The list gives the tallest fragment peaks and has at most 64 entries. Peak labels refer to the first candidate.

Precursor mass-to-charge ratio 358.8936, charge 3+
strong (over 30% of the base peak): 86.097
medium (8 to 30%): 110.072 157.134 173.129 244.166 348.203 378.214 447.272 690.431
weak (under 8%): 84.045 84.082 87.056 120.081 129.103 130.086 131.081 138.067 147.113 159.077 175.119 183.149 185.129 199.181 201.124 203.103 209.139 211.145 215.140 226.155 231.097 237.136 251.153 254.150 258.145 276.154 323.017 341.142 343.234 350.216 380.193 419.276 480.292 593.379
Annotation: 86.097 (Imm-L/I); 690.431 (y6); 173.129 (int SL-28); 157.134 (a2); 447.272 (int PLHV); 348.203 (int PLH); 244.166 (y2); 110.072 (Imm-H); 129.103 (y1-18); 84.082 (Imm-K-17); 237.136 (int HV); 185.129 (b2); 147.113 (y1); 251.153 (int LH); 201.124 (int SL); 350.216 (int LHV); 226.155 (y2-18); 130.086 (y1-17); 254.150 (b3-18); 183.149 (int LP-28); 593.379 (y5); 343.234 (y3); 480.292 (y4); 209.139 (int HV-28); 159.077 (int AS); 211.145 (int LP); 131.081 (int AS-28)
Rank 1: LASLPLHVPK
ID confidence: confident, 99%
Competing matches: none
Mods: none
Chemical formula: C51H87N13O12
Share of listed intensity explained: 86%
Bond coverage: 7 of 9
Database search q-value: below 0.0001
Source protein: 5-aminolevulinate synthase (BJF96_g4584, A0A2J8ER87)
Protein positions: 328-337
Taxon: Verticillium dahliae
Measured neutral mass: 1073.659 Da
Order taken from the database: L1-A2, S3-L4

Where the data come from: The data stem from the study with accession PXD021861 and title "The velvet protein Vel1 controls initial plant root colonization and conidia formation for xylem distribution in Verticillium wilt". The specimen is from Verticillium dahliae JR2. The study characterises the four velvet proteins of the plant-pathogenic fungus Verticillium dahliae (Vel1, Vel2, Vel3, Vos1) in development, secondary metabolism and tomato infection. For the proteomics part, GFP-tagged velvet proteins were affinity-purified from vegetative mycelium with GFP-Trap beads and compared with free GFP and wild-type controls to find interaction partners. Sample conditions: strain: JR2; material: mycelium; medium: potato dextrose medium; time: 72 h growth; extract: GFP-Trap affinity pull-down. Proteins were digested with trypsin. Measurements were performed with Q Exactive HF as the instrument. The software merged each recognised isotope cluster into one peak at charge 1.